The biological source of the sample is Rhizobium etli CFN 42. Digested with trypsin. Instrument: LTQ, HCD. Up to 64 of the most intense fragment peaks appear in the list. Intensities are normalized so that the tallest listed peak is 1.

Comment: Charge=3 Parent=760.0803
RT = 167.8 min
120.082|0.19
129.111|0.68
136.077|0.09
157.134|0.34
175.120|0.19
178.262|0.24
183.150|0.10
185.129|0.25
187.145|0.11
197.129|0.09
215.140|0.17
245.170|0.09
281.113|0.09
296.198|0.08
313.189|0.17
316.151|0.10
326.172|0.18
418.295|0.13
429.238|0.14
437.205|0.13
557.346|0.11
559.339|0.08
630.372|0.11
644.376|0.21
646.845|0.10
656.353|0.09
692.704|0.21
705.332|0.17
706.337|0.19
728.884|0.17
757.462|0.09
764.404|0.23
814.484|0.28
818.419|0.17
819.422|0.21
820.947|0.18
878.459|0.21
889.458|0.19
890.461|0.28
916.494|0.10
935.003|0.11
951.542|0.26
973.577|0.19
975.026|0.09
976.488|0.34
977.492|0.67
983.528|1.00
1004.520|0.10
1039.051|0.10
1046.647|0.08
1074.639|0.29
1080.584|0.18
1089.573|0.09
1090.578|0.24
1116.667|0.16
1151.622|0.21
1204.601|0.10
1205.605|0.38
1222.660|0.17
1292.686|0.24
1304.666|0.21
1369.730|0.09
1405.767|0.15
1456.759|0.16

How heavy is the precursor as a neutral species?
Neutral mass = 3 × (m/z − 1.00728) = 2277.219 Da.

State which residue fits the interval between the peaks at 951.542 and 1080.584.
The step is 129.042; glutamate (E) has residue mass 129.043 and matches it.

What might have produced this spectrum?
ALQPLDLASFAAEHGISPATLR
P(correct): 99%

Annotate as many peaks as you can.
m/z 983.528: y19++
m/z 157.134: a2+
m/z 814.484: y8+
m/z 951.542: y9+
m/z 185.129: b2+
m/z 764.404: y15++
m/z 878.459: y17++
m/z 1151.622: y11+
m/z 644.376: y6+
m/z 175.120: y1+
m/z 120.082: imm. F
m/z 820.947: y16++
m/z 1080.584: y10+
m/z 326.172: int. PLD
m/z 1222.660: y12+
m/z 728.884: y14++
m/z 313.189: b3+
m/z 1456.759: y14+
m/z 557.346: y5+
m/z 935.003: y18++
m/z 1039.051: y20-NH3++
m/z 757.462: y7+
m/z 1369.730: y13+
Further peaks fit a co-eluting peptide: LTVDLSALTENWR [z=2] - b2+ 215.140, b4+ 429.238, y5+ 705.332, y6+ 818.419, y7+ 889.458, y8+ 976.488, y9+ 1089.573, y10+ 1204.601